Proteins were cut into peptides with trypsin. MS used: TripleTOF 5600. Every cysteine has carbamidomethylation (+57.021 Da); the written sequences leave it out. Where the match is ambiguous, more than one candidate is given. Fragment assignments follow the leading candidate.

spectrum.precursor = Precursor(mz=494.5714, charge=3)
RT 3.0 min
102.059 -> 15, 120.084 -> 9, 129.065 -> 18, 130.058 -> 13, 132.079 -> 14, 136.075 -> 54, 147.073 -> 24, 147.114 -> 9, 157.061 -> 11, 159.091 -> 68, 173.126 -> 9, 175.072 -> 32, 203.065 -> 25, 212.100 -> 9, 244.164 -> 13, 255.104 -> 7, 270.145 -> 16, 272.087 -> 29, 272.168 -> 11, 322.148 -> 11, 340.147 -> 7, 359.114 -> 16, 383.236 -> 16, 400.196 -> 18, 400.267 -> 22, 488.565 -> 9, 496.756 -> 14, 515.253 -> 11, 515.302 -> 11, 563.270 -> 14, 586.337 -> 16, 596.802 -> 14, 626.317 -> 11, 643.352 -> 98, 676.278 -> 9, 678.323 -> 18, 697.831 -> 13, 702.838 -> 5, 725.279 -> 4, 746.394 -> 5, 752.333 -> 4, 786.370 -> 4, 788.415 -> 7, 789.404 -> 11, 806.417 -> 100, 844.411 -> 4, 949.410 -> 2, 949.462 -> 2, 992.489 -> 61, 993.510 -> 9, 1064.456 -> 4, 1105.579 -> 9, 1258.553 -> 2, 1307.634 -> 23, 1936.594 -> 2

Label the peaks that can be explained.
| m/z | ion |
|---|---|
| 147.11 | y1 +K |
| 244.16 | y2 +P |
| 400.27 | y3 +R |
| 515.30 | y4 +D |
| 586.34 | y5 +A |
| 643.35 | y6 +G |
| 806.42 | y7 +Y |
| 992.49 | y8 +W |
| 496.76 | y8(2+) |
| 1105.58 | y9 +I |
| 596.80 | y10(2+) +S |
| 1307.63 | y11 +D |
| 697.83 | y12(2+) +S |
| 175.07 | b2 +SS |
| 383.24 | y3-NH3 |
| 626.32 | y6-NH3 |
| 788.42 | y7-H2O |
| 789.40 | y7-NH3 |
| 157.06 | b2-H2O |
| 272.09 | b3-H2O |
| 359.11 | b4-H2O |
| 949.41 | b9-H2O |
| 488.57 | precursor-H2O(3+) |
| 129.07 | int. GA |
| 203.07 | int. SD |
| 400.20 | int. GADR |
| 136.08 | imm Y |
| 159.09 | imm W |

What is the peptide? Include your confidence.
SSDSIWYGADRPK
P(correct): 99%
Also possible: n/a

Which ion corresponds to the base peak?
For m/z 806.417, the assignment is y7: the last 7 residues (YGADRPK), charge 1+.

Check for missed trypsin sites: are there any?
Count: 0.

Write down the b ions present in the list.
b2.